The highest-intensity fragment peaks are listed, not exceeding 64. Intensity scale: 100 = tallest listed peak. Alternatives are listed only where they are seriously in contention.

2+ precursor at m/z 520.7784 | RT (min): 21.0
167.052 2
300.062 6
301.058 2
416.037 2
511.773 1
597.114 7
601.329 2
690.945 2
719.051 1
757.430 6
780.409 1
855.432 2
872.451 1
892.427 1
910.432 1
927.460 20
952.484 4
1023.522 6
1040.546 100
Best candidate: APDRPSREL
Est. probability: 0.90
Mods: none | Formula: C43H73N15O15 | Theoretical neutral mass: 1039.5411 Da | Share of listed intensity explained: 71% | Observed mass: 1039.542 Da | Order not shown by the fragments: A1-P2, P5-R7, E8-L9
Marked peaks: y5 at 601.329 | y6 at 757.430 | y7 at 872.451 | b7 at 780.409 | y7-NH3 at 855.432 | y8-NH3 at 952.484 | b8-NH3 at 892.427 | precursor-H2O++ at 511.773 | precursor at 1040.546

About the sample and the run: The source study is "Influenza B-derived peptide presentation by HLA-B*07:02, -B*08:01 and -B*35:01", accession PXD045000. The specimen is from Homo sapiens. Which protease was used? None; the peptides were measured undigested. MS used: Q Exactive.